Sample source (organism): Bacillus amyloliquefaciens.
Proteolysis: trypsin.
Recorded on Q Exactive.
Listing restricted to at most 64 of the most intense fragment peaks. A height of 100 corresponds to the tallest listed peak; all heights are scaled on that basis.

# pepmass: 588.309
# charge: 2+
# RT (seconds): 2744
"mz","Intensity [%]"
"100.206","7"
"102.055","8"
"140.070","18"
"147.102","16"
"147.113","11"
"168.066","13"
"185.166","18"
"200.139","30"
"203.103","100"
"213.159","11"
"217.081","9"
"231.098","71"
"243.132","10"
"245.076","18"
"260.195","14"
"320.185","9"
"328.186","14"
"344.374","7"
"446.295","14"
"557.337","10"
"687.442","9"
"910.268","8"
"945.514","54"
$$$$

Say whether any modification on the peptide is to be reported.
No modification to report.

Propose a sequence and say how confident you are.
{"TEEEIQSVLK": 0.99}

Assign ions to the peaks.
203.103 -> a2, 231.098 -> b2, 945.514 -> y8, 185.166 -> int. VL-CO, 260.195 -> y2, 446.295 -> y4, 147.113 -> y1, 213.159 -> int. VL, 243.132 -> int. EI, 557.337 -> y5-NH3, 687.442 -> y6, 102.055 -> imm(E)

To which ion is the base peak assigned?
The peak at m/z 203.103 is assigned to a2, which represents the first 2 residues (TE), charge 1+, minus CO.

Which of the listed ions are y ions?
y1, y2, y4, y6 and y8.

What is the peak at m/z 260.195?
The ion y2 gives the peak at m/z 260.195; it corresponds to the last 2 residues (LK), charge 1+.

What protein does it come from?
Alanine racemase (BKP66_15795, A0AAP7N4R6), residues 142 to 151 (other genes whose proteins hold it: 1).